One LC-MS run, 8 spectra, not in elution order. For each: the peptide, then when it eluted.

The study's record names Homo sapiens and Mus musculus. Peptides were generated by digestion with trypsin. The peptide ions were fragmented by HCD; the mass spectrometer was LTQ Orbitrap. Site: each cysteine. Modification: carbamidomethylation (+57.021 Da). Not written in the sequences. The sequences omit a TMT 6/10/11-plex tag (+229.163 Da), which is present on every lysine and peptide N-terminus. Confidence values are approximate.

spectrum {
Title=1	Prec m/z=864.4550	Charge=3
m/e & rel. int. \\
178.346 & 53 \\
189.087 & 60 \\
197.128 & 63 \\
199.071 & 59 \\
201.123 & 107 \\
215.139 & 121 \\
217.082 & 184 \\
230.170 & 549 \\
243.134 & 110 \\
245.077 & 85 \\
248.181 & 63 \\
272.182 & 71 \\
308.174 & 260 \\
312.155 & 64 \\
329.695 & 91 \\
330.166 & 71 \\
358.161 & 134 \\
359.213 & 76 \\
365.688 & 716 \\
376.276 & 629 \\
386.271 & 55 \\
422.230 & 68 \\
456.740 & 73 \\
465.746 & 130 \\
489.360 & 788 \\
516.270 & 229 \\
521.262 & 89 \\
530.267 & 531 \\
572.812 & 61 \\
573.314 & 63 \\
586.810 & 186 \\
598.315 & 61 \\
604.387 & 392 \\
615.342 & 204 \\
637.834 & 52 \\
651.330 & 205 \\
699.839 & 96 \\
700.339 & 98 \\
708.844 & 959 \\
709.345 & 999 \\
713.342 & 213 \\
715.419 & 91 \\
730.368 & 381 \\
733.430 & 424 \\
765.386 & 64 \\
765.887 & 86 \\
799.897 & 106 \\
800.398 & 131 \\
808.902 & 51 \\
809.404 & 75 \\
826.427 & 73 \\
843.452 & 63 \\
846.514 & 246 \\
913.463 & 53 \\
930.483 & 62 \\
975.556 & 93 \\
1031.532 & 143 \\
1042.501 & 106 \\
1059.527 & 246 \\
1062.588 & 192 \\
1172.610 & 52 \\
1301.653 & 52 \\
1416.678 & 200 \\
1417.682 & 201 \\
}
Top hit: RNDDISELEDLSELEDLK - 0.99
What each peak is: 709.345 = b10^2 iso1 | 708.844 = b10^2 | 489.360 = y2 | 365.688 = b4^2 | 376.276 = y1 | 230.170 = intact tag | 530.267 = b7^2 | 733.430 = y4 | 604.387 = y3 | 730.368 = b4 | 308.174 = b3^2 | 846.514 = y5 | 1059.527 = b7 | 713.342 = b4-NH3 | 651.330 = b9^2 | 615.342 = b3 | 1417.682 = b10 iso1 | 1416.678 = b10 | 1062.588 = y7 | 586.810 = b8^2 | 217.082 = internal SE | 1031.532 = a7 | 358.161 = internal LED | 800.398 = b12-H2O^2 iso1 | 465.746 = b6^2 | 215.139 = internal EL-CO | 243.134 = internal EL | 201.123 = internal IS | 799.897 = b12-H2O^2 | 1042.501 = b7-NH3 | 700.339 = b10-H2O^2 iso1 | 699.839 = b10-H2O^2 | 975.556 = y6 | 715.419 = y4-H2O | 521.262 = b7-H2O^2 | 765.887 = b11^2 iso1 | 245.077 = internal ED | 809.404 = b12^2 iso1 | 826.427 = b5-NH3 | 456.740 = b6-H2O^2 | 330.166 = internal ISE | 422.230 = b5^2 | 312.155 = internal ISE-H2O | 765.386 = b11^2 | 843.452 = b5 | 930.483 = b6 | 598.315 = b3-NH3 | 189.087 = internal SE-CO | 199.071 = internal SE-H2O | 386.271 = b1 | 913.463 = b6-NH3 | 1301.653 = b9 | 1172.610 = b8 | 808.902 = b12^2
tR = 89.3 min

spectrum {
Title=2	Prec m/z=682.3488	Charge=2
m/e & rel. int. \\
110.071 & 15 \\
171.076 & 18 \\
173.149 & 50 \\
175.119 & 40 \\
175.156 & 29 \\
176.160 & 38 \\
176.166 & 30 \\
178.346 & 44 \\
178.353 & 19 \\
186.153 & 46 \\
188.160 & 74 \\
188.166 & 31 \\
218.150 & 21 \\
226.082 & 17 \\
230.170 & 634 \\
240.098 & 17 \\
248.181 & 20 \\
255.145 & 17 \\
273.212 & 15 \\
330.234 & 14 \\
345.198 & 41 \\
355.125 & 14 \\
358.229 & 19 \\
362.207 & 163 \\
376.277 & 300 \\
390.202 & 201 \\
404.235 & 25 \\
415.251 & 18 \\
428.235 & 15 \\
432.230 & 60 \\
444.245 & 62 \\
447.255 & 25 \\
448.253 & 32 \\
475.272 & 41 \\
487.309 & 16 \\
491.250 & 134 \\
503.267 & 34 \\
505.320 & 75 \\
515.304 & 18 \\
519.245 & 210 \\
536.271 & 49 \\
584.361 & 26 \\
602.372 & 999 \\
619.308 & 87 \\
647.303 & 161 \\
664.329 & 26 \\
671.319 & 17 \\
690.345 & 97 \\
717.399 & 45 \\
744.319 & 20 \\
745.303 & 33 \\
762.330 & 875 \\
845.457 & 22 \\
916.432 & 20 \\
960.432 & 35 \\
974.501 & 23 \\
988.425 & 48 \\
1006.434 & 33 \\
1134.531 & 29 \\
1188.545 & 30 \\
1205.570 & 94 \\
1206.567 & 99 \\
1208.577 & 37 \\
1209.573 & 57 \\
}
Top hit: CEQDPEK - 0.99
What each peak is: 602.372 = y3 | 762.330 = b4 | 230.170 = intact tag | 376.277 = y1 | 519.245 = b2 | 390.202 = b1 | 362.207 = a1 | 647.303 = b3 | 491.250 = a2 | 619.308 = a3 | 505.320 = y2 | 988.425 = b6 | 717.399 = y4 | 960.432 = a6 | 745.303 = b4-NH3 | 584.361 = y3-H2O | 974.501 = y6 | 845.457 = y5 | 744.319 = b4-H2O | 487.309 = y2-H2O
tR = 27.2 min

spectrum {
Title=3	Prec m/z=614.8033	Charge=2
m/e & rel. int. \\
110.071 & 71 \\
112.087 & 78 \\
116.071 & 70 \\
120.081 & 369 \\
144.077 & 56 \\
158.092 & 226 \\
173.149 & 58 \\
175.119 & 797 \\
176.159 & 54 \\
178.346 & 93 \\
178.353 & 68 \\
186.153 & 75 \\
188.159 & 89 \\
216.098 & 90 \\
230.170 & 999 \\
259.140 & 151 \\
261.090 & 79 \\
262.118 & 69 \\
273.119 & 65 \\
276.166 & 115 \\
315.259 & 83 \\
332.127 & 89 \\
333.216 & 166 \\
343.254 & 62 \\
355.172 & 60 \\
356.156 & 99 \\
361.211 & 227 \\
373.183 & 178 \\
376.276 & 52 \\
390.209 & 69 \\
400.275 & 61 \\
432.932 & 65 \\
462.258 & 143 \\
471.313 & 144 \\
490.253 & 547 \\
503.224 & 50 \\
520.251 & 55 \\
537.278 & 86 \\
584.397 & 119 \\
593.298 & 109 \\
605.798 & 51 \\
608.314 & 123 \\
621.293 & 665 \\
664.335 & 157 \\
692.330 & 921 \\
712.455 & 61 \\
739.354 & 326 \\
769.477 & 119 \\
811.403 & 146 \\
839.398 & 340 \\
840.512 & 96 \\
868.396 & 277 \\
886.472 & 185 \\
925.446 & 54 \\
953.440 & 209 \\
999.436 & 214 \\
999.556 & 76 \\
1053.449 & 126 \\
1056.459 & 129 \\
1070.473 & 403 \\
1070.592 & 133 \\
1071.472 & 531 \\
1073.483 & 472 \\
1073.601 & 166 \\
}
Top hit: MEMAFNTR - 0.99
What each peak is: 230.170 = intact tag | 692.330 = b4 | 175.119 = y1 | 621.293 = b3 | 490.253 = b2 | 120.081 = imm. F | 839.398 = b5 | 739.354 = y6 | 868.396 = y7 | 361.211 = b1 | 158.092 = y1-NH3 | 953.440 = b6 | 373.183 = y3-NH3 | 333.216 = a1 | 664.335 = a4 | 259.140 = y2-NH3 | 811.403 = a5 | 462.258 = a2 | 608.314 = y5 | 276.166 = y2 | 593.298 = a3 | 216.098 = internal NT | 332.127 = internal EMA | 537.278 = y4 | 261.090 = internal EM | 112.087 = imm. R-NH3 | 262.118 = internal FN | 390.209 = y3 | 520.251 = y4-NH3 | 925.446 = a6 | 605.798 = precursor-H2O^2
Looks chimeric with: IGALQGAVDR, charge 2, m/z 614.86; its peaks: 400.275 = b2 | 471.313 = b3 | 584.397 = b4 | 712.455 = b5 | 769.477 = b6 | 840.512 = b7 | 886.472 = y9
tR = 50.7 min

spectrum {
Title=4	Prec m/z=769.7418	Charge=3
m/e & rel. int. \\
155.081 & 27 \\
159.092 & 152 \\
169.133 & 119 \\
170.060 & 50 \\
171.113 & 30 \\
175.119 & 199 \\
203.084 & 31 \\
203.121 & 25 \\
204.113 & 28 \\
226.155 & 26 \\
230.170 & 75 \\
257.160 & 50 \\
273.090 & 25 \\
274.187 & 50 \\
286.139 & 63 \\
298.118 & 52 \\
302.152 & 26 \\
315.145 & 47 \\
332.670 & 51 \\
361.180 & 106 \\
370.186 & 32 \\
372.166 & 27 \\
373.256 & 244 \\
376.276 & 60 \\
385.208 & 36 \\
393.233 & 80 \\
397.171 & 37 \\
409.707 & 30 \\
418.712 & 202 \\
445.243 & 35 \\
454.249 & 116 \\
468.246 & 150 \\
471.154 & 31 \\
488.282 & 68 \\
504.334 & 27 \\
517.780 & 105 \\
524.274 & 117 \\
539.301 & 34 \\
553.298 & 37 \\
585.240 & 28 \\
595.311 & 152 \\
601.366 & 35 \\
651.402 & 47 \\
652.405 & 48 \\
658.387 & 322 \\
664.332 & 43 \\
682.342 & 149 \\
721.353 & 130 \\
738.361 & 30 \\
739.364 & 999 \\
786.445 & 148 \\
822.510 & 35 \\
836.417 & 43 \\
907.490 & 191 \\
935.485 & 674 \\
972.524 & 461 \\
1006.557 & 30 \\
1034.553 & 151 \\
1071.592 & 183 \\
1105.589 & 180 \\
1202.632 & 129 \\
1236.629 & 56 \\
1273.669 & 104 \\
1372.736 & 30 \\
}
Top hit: YMASGPVVAMVWQGLDVVR - 0.99
What each peak is: 739.364 = b5 | 935.485 = b7 | 972.524 = y8 | 658.387 = y6 | 373.256 = y3 | 175.119 = y1 | 907.490 = a7 | 1071.592 = y9 | 1105.589 = b9 | 159.092 = imm. W | 595.311 = b3 | 1034.553 = b8 | 682.342 = b4 | 786.445 = y7 | 721.353 = b5-H2O | 1202.632 = y10 | 524.274 = b2 | 1273.669 = y11 | 393.233 = b1 | 230.170 = intact tag | 488.282 = y4 | 286.139 = internal GLD | 1236.629 = b10 | 274.187 = y2 | 257.160 = y2-NH3 | 315.145 = internal WQ | 664.332 = b4-H2O | 836.417 = b6 | 385.208 = internal GLDV | 601.366 = y5 | 203.084 = internal MA | 1006.557 = a8 | 1372.736 = y12 | 171.113 = internal VA | 372.166 = internal WQG | 155.081 = internal GP | 302.152 = internal VAM
tR = 101.4 min

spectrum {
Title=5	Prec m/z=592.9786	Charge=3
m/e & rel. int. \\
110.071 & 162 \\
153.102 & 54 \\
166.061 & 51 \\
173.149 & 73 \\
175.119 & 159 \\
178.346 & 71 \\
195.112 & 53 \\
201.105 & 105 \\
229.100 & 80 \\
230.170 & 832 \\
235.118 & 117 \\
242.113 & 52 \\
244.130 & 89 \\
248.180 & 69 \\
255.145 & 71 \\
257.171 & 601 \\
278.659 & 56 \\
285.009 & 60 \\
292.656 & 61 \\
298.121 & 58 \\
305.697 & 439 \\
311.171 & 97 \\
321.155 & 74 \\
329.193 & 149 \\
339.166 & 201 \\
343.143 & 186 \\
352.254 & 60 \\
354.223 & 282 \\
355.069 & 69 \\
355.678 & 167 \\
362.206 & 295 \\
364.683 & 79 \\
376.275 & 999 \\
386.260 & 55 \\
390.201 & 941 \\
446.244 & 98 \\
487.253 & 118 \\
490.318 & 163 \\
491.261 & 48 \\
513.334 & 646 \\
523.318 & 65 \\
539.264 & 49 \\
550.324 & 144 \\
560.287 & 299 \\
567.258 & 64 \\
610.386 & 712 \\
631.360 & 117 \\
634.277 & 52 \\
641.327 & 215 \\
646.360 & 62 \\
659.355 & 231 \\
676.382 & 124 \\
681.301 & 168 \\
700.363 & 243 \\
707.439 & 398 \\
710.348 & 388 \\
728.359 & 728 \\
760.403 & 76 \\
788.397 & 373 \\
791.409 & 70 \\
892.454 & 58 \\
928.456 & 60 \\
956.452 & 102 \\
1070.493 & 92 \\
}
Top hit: CPPGSPMNPPHK - 0.99
What each peak is: 376.275 = y1 | 390.201 = b1 | 230.170 = intact tag | 728.359 = b5 | 610.386 = y3 | 513.334 = y2 | 257.171 = y2^2 | 305.697 = y3^2 | 707.439 = y4 | 710.348 = b5-H2O | 362.206 = a1 | 354.223 = y4^2 | 700.363 = a5 | 641.327 = b4 | 339.166 = internal PPGS | 343.143 = internal PMN | 110.071 = imm. H | 487.253 = b2 | 235.118 = internal PH | 201.105 = internal PM-CO | 956.452 = b7 | 1070.493 = b8 | 229.100 = internal PM | 567.258 = internal PPGSPM | 928.456 = a7 | 195.112 = internal PP | 242.113 = internal PGS
tR = 37.4 min

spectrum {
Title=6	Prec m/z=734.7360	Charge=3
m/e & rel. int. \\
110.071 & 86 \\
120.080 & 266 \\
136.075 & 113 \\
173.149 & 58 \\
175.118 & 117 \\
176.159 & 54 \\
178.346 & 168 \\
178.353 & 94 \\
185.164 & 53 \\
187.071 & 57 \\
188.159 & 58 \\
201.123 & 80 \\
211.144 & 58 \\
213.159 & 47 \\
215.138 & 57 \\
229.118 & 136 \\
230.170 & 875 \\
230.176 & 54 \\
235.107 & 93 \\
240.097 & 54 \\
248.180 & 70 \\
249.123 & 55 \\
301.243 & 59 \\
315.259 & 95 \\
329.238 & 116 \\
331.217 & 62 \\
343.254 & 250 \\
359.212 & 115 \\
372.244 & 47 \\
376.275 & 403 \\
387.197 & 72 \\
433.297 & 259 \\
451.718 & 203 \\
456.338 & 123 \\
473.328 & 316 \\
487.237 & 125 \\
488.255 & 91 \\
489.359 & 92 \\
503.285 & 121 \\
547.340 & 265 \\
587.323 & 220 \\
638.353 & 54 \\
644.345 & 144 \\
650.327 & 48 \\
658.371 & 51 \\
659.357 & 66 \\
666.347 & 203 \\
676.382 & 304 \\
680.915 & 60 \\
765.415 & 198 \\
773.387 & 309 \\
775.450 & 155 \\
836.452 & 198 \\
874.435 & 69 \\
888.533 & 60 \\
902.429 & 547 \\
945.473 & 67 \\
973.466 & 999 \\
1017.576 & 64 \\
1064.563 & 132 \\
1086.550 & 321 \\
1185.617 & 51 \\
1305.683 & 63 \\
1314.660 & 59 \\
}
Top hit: EEVGEEAIVELVENGK - 0.99
What each peak is: 973.466 = b7 | 230.170 = intact tag | 902.429 = b6 | 376.275 = y1 | 1086.550 = b8 | 773.387 = b5 | 676.382 = y4 | 547.340 = y3 | 433.297 = y2 | 587.323 = b3 | 775.450 = y5 | 644.345 = b4 | 229.118 = internal EV | 359.212 = b1 | 488.255 = b2 | 201.123 = internal EV-CO | 874.435 = a6 | 945.473 = a7 | 659.357 = y4-NH3 | 1017.576 = y7 | 331.217 = a1 | 888.533 = y6 | 1314.660 = b10 | 187.071 = internal GE | 185.164 = internal IV-CO | 1185.617 = b9 | 658.371 = y4-H2O | 213.159 = internal IV
tR = 107.9 min

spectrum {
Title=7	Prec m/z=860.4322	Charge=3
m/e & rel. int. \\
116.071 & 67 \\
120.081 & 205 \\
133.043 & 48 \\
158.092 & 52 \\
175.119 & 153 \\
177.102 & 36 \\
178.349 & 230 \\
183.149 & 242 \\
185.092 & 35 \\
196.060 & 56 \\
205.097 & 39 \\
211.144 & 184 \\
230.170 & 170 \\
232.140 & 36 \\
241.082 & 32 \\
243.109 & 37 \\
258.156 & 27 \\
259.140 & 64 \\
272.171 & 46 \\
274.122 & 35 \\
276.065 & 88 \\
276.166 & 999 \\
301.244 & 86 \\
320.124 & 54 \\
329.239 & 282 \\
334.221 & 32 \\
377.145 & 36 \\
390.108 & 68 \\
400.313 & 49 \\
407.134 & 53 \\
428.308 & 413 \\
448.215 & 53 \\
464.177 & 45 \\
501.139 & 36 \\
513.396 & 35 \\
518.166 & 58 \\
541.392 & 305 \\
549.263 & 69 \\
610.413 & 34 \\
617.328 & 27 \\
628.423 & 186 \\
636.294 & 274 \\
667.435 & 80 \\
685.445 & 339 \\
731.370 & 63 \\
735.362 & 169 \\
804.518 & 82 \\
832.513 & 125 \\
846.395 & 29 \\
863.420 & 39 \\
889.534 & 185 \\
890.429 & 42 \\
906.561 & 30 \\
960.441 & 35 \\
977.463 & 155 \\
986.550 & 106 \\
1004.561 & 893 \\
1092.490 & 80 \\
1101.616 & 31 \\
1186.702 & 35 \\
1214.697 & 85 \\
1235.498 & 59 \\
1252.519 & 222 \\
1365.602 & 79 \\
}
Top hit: VVISGFGDPLICDNQVSTGDTR - 0.99
What each peak is: 276.166 = y2 | 1004.561 = b8 | 428.308 = b2 | 685.445 = b5 | 541.392 = b3 | 329.239 = b1 | 636.294 = y6 | 183.149 = internal PL-CO | 1252.519 = y11 | 120.081 = imm. F | 628.423 = b4 | 889.534 = b7 | 211.144 = internal PL | 230.170 = intact tag | 735.362 = y7 | 977.463 = y9 | 175.119 = y1 | 832.513 = b6 | 986.550 = b8-H2O | 276.065 = internal CD | 301.244 = a1 | 1214.697 = b10 | 804.518 = a6 | 1092.490 = y10 | 667.435 = b5-H2O | 1365.602 = y12 | 549.263 = y5 | 390.108 = internal CDN | 259.140 = y2-NH3 | 1235.498 = y11-NH3 | 518.166 = internal CDNQ | 320.124 = internal FGD | 448.215 = y4 | 158.092 = y1-NH3 | 400.313 = a2 | 133.043 = imm. C(cam) | 863.420 = y8 | 205.097 = internal GF | 243.109 = internal NQ | 377.145 = internal GFGD | 177.102 = internal GF-CO | 1186.702 = a10 | 274.122 = internal IC | 960.441 = y9-NH3 | 513.396 = a3 | 610.413 = b4-H2O | 1101.616 = b9 | 846.395 = y8-NH3 | 258.156 = y2-H2O
tR = 86.6 min

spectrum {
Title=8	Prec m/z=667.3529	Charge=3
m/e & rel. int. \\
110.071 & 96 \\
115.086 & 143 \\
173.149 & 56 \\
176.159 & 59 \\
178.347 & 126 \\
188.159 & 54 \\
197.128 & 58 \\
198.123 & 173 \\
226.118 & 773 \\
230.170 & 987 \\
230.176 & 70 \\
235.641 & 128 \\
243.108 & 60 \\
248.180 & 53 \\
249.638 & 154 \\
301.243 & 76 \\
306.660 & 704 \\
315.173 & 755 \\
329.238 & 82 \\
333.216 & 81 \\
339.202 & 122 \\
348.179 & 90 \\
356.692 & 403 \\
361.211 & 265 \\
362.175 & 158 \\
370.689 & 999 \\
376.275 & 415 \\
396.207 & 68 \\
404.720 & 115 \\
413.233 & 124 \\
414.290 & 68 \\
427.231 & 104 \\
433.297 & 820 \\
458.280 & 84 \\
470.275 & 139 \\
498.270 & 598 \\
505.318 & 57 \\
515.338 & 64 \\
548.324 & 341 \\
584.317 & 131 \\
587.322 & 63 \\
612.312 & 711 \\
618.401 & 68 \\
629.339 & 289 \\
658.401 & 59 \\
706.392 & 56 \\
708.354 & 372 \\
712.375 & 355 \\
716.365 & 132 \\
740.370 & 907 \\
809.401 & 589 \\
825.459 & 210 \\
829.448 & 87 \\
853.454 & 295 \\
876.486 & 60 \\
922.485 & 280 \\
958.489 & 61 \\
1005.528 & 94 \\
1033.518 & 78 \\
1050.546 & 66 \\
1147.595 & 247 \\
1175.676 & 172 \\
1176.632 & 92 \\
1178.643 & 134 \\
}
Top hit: MHNQIPQITCDGK - 0.99
What each peak is: 370.689 = b4^2 | 230.170 = intact tag | 740.370 = b4 | 433.297 = y2 | 226.118 = internal PQ | 612.312 = b3 | 306.660 = b3^2 | 498.270 = b2 | 809.401 = y5 | 376.275 = y1 | 708.354 = y4 | 712.375 = a4 | 548.324 = y3 | 853.454 = b5 | 922.485 = y6 | 361.211 = b1 | 1147.595 = y8 | 825.459 = a5 | 198.123 = internal PQ-CO | 362.175 = b4-NH3^2 | 249.638 = b2^2 | 470.275 = a2 | 584.317 = a3 | 339.202 = internal QIP | 427.231 = b5^2 | 110.071 = imm. H | 333.216 = a1 | 1033.518 = y7-NH3 | 1050.546 = y7 | 587.322 = b8-H2O^2 | 243.108 = internal NQ
tR = 46.2 min